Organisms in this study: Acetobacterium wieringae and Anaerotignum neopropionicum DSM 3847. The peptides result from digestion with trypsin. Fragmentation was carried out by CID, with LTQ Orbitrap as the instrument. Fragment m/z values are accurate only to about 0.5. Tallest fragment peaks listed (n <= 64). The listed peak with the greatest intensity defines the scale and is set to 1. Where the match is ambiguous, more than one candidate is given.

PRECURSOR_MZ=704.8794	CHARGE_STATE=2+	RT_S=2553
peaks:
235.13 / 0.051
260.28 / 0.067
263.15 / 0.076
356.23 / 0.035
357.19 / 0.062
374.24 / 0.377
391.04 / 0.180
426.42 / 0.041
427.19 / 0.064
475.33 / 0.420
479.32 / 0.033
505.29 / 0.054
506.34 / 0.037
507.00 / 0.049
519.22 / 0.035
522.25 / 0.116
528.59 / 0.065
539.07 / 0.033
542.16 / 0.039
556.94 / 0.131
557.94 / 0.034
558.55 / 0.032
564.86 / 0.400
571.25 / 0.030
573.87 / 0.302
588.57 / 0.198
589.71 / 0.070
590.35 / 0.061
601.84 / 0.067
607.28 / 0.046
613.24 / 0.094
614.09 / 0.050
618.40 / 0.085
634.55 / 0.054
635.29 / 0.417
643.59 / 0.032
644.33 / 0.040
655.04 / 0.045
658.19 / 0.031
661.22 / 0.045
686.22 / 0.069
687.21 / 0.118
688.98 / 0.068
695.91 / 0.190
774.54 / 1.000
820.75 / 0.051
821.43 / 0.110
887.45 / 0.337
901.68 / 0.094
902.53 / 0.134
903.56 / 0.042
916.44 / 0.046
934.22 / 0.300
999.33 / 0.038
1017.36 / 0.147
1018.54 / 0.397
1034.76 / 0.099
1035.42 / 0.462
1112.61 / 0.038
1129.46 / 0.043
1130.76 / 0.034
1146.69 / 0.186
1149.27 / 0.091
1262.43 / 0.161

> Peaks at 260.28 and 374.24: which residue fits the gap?
The observed gap, 113.96, agrees with the residue mass of asparagine (N), 114.04.

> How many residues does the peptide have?
The peptide is 12 residues long.

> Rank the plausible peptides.
YVQMLADITNLK
Confidence in the match: 99%
Alternative assignments: none found

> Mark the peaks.
235.13 (a2+), 260.28 (y2+), 263.15 (b2+), 356.23 (y3-H2O+), 357.19 (y3-NH3+), 374.24 (y3+), 391.04 (b3+), 475.33 (y4+), 505.29 (b4-NH3+), 522.25 (b4+), 564.86 (y10-H2O++), 571.25 (y5-NH3+), 573.87 (y10++), 588.57 (y5+), 589.71 (y5+ isotope), 607.28 (a5+), 618.40 (b5-NH3+), 635.29 (b5+), 695.91 (prec-H2O++), 774.54 (y7+), 821.43 (b7+), 887.45 (y8+), 916.44 (b8-H2O+), 934.22 (b8+), 1017.36 (b9-H2O+), 1018.54 (y9+), 1035.42 (b9+), 1146.69 (y10+), 1262.43 (b11+)

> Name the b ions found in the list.
b2, b3, b4, b5, b7, b8, b9 and b11.

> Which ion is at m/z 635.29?
m/z 635.29 corresponds to b5+, i.e. the first 5 residues (YVQML), charge 1+.

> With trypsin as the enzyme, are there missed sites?
None were missed.